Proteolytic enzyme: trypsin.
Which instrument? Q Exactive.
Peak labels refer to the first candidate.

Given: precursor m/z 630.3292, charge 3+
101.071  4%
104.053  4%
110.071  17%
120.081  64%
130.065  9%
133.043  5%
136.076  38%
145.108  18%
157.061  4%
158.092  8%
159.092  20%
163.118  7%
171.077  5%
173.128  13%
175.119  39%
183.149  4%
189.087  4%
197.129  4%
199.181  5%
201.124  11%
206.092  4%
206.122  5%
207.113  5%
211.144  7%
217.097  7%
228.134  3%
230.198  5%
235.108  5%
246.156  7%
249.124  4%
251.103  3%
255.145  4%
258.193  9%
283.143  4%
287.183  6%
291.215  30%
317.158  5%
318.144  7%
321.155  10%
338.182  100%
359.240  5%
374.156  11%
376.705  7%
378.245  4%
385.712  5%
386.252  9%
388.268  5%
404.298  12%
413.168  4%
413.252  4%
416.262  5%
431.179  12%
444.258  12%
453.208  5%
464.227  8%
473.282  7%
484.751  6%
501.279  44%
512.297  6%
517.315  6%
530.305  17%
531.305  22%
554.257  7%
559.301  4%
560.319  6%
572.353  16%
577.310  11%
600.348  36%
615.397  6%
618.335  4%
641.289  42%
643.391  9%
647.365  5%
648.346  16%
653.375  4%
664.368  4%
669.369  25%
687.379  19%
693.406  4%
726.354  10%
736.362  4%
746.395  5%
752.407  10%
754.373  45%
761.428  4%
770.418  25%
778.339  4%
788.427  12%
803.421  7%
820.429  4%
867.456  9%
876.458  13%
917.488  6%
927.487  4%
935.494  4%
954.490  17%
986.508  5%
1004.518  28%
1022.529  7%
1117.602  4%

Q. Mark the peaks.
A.
175.119  y_1 +R
338.182  y_2 +Y
453.208  y_3 +D
554.257  y_4 +T
641.289  y_5 +S
754.373  y_6 +L
867.456  y_7 +I
954.490  y_8 +S
258.193  b_1 +[iTRAQ4plex]-L
444.258  b_3 +GE
501.279  b_4 +G
600.348  b_5 +V
687.379  b_6 +S
788.427  b_7 +T
935.494  b_8 +F
1022.529  b_9 +S
158.092  y_1-NH3
321.155  y_2-NH3
736.362  y_6-H2O
669.369  b_6-H2O
770.418  b_7-H2O
917.488  b_8-H2O
1004.518  b_9-H2O
1117.602  b_10-H2O
230.198  a_1
416.262  a_3
473.282  a_4
572.353  a_5
171.077  int(ST-H2O)
173.128  int(SI-CO)
189.087  int(ST)
201.124  int(SI)
207.113  int(FS-CO)
217.097  int(FS-H2O)
235.108  int(FS)
249.124  int(TF)
120.081  F immonium
136.076  Y immonium
145.108  tag ion

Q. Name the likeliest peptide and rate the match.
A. [iTRAQ4plex]-LGEGVSTFSILSTDYR
Reliability: almost certain, 99%

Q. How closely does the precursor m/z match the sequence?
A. The calculated m/z is 630.3306, so the error is -2.2 ppm.

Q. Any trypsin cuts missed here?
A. No.

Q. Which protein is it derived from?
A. U8 snoRNA-decapping enzyme (Nudt16l2, E9Q9G1), residues 82 to 97.

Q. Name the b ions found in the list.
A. b1, b3, b4, b5, b6, b7, b8 and b9.